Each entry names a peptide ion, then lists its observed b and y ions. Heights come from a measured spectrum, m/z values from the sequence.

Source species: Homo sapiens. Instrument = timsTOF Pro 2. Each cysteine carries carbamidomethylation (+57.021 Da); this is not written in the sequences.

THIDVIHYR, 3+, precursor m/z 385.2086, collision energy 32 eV
> 239.114 568 b2
> 338.182 999 y2
> 352.198 792 b3
> 467.225 525 b4
> 475.241 973 y3
> 588.325 904 y4
> 687.394 431 y5
> 802.421 534 y6

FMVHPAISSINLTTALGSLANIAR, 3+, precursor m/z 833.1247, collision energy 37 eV
> 279.116 284 b2
> 473.283 146 y4
> 515.244 393 b4
> 544.320 299 y5
> 599.308 322 b11(2+)
> 655.850 210 b12(2+)
> 657.404 423 y6
> 683.333 367 b6
> 706.374 348 b13(2+)
> 744.436 210 y7
> 756.898 307 b14(2+)
> 792.416 243 b15(2+)
> 796.417 37 b7
> 801.458 999 y8
> 807.962 240 y16(2+)
> 883.449 236 b8
> 914.542 629 y9
> 970.482 240 b9
> 985.579 236 y10
> 1013.046 187 b20(2+)
> 1083.566 266 b10
> 1086.627 247 y11
> 1126.609 359 b22(2+)
> 1187.674 210 y12
> 1197.609 172 b11
> 1300.758 105 y13
> 1310.693 138 b12

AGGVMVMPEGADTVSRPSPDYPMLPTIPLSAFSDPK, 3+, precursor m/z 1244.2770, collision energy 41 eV
> 515.265 628 b6
> 646.305 728 b7
> 946.479 514 y17(2+)
> 1059.485 657 b21(2+)
> 1087.048 999 y20(2+)
> 1115.486 714 b12
> 1230.074 757 b24(2+)
> 1272.683 714 y12
> 1308.672 657 y24(2+)
> 1543.263 799 y29(2+)
> 1608.783 842 y30(2+)

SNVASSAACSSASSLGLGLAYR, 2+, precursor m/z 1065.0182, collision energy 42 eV
> 409.219 788 y3
> 522.303 155 y4
> 579.325 732 y5
> 617.289 352 b7
> 749.430 703 y7
> 848.357 844 b9
> 862.515 943 y8
> 949.547 352 y9
> 1036.579 999 y10
> 1107.616 900 y11
> 1194.648 394 y12
> 1281.680 281 y13
> 1441.710 746 y14
> 1670.817 127 y17

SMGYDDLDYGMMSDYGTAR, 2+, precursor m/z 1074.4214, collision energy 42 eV
> 276.101 937 b3
> 404.225 917 y4
> 439.165 679 b4
> 554.192 628 b5
> 567.289 515 y5
> 669.218 999 b6
> 682.315 515 y6
> 769.348 546 y7
> 782.303 855 b7
> 897.329 587 b8
> 900.388 587 y8
> 1031.428 299 y9
> 1060.393 515 b9
> 1088.450 876 y10
> 1117.414 288 b10
> 1248.455 278 b11
> 1251.513 288 y11
> 1366.540 463 y12
> 1379.495 546 b12
> 1466.527 433 b13
> 1479.624 484 y13

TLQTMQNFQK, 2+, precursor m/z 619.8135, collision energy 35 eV
> 275.171 417 y2
> 343.198 311 b3
> 422.240 265 y3
> 536.283 291 y4
> 575.286 430 b5
> 664.341 232 y5
> 795.382 728 y6
> 896.429 999 y7
> 1024.488 463 y8

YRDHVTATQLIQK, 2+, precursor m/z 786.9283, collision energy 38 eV
> 275.171 319 y2
> 388.255 772 y3
> 435.199 428 b3
> 501.340 638 y4
> 572.258 504 b4
> 671.326 504 b5
> 730.446 403 y6
> 772.374 428 b6
> 843.411 999 b7
> 1001.599 395 y9
> 1185.601 361 b10
> 1298.685 160 b11

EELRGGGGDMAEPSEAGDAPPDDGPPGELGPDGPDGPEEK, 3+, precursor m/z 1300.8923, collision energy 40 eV
> 559.272 253 y5
> 828.373 243 y8
> 881.892 351 y18(2+)
> 963.910 203 b20(2+)
> 1036.458 271 y21(2+)
> 1097.475 243 y11
> 1127.464 185 b23(2+)
> 1193.520 228 y25(2+)
> 1202.511 65 b12
> 1301.557 999 y27(2+)
> 1350.083 290 y28(2+)
> 1515.638 203 b15
> 1537.152 156 b32(2+)

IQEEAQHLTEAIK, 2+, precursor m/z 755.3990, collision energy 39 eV
> 331.234 697 y3
> 371.193 999 b3
> 460.277 477 y4
> 571.272 568 b5
> 674.408 220 y6
> 699.331 257 b6
> 811.467 614 y7
> 836.390 238 b7
> 939.526 394 y8
> 949.474 477 b8
> 1010.563 513 y9
> 1139.605 82 y10
> 1250.601 92 b11
> 1268.648 641 y11
> 1363.685 183 b12
> 1396.707 724 y12

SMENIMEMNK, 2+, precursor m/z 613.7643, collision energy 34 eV
> 261.156 118 y2
> 392.196 868 y3
> 462.165 999 b4
> 521.239 828 y4
> 575.249 959 b5
> 652.279 421 y5
> 706.290 618 b6
> 765.363 605 y6
> 879.406 723 y7
> 1008.449 434 y8

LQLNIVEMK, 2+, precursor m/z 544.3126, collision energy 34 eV
> 242.150 419 b2
> 278.153 455 y2
> 407.196 999 y3
> 506.264 401 y4
> 619.348 312 y5
> 733.391 794 y6
> 846.475 731 y7